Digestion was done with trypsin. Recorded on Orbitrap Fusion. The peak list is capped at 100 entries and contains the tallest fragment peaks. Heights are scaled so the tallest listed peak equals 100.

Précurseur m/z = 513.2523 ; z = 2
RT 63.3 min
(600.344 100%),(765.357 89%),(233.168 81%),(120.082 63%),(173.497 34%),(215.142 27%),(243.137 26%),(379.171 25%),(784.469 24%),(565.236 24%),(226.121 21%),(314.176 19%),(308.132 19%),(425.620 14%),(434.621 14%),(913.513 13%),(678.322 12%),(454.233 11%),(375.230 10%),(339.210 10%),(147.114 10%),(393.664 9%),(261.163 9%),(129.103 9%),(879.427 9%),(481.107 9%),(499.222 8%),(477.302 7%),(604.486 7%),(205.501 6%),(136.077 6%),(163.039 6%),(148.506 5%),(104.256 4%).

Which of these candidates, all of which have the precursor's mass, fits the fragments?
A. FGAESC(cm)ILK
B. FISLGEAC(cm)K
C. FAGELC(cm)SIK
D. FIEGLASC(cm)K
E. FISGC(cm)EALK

Candidate B: FISLGEAC(cm)K. Matches among the b and y ions: 1 for A, 7 for B, 1 for C, 4 for D and 4 for E.

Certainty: 0.99
Peak identities: 120.082 -> immonium F, 129.103 -> y1-H2O, 147.114 -> y1, 233.168 -> a2, 261.163 -> b2, 308.132 -> y2, 379.171 -> y3, 565.236 -> y5, 678.322 -> y6, 765.357 -> y7
Likely also present: IEAIPQIDK, charge 2, m/z 513.80; its peaks: 243.137 -> b2, 314.176 -> b3, 375.230 -> y3, 600.344 -> y5, 784.469 -> y7, 913.513 -> y8